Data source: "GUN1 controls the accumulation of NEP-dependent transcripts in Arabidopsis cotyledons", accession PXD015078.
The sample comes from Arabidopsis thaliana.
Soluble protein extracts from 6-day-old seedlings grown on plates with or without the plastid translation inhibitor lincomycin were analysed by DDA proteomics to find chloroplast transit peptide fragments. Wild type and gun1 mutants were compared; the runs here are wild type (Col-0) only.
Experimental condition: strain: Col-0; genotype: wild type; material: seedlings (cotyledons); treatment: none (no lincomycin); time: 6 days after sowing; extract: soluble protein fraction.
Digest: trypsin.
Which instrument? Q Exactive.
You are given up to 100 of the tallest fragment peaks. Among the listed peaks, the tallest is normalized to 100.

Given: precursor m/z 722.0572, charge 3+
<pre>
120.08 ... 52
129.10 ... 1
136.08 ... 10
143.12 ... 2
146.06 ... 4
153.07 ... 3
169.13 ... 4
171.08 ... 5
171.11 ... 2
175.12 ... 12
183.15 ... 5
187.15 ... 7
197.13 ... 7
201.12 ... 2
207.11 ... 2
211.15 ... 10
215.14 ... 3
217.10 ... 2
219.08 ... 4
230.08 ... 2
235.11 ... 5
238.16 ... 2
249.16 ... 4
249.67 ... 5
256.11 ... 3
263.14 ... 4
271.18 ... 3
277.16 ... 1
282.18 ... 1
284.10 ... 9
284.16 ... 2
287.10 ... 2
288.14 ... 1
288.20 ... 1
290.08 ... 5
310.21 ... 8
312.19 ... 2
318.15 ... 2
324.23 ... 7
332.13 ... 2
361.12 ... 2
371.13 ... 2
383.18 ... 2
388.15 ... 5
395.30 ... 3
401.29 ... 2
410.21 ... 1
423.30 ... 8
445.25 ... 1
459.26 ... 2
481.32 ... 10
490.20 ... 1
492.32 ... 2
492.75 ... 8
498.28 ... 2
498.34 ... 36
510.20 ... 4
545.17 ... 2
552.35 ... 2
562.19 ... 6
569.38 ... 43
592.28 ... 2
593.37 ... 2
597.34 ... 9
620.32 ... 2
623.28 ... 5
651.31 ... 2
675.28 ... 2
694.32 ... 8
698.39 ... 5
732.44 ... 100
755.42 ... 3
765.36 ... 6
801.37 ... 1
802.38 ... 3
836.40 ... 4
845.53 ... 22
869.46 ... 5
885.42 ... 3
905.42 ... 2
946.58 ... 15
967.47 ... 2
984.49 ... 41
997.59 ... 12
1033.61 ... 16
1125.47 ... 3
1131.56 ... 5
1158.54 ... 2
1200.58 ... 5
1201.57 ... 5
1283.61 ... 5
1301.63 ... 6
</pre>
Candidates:
#1 VPIIC[+71.0371]TGNDFSTLYAPLIR (90%)
Modifications: propionamide on C5
Calculated mass: 2163.1398 Da
Bonds covered: 17 of 18
Stretches of unproven order: V1-P2
Annotated peaks: 732.44 = y6; 120.08 = Imm-F; 569.38 = y5; 984.49 = b9; 498.34 = y4; 845.53 = y7; 1033.61 = y9; 946.58 = y8; 175.12 = y1; 211.15 = int. PI; 136.08 = Imm-Y; 481.32 = y4-NH3; 597.34 = b5; 310.21 = b3; 423.30 = b4; 187.15 = int. TL-CO; 324.23 = int. PII; 197.13 = b2; 1301.63 = b12-H2O; 869.46 = b8; 1200.58 = b11-H2O; 183.15 = int. PI-CO; 235.11 = int. FS; 1131.56 = b10; 249.67 = y4^2+; 388.15 = int. TGND; 698.39 = b6; 1201.57 = b11-NH3; 249.16 = int. LY-CO; 169.13 = a2; 755.42 = b7; 395.30 = a4; 215.14 = int. TL; 271.18 = y2-NH3; 207.11 = int. FS-CO; 967.47 = b9-NH3; 552.35 = y5-NH3; 287.10 = int. GND; 230.08 = int. ND; 217.10 = int. FS-H2O; 401.29 = y3; 498.28 = int. PIIC[+71.0371]; 288.20 = y2; 282.18 = int. APL; 288.14 = int. IC[+71.0371]; 277.16 = int. LY; 445.25 = int. LYAP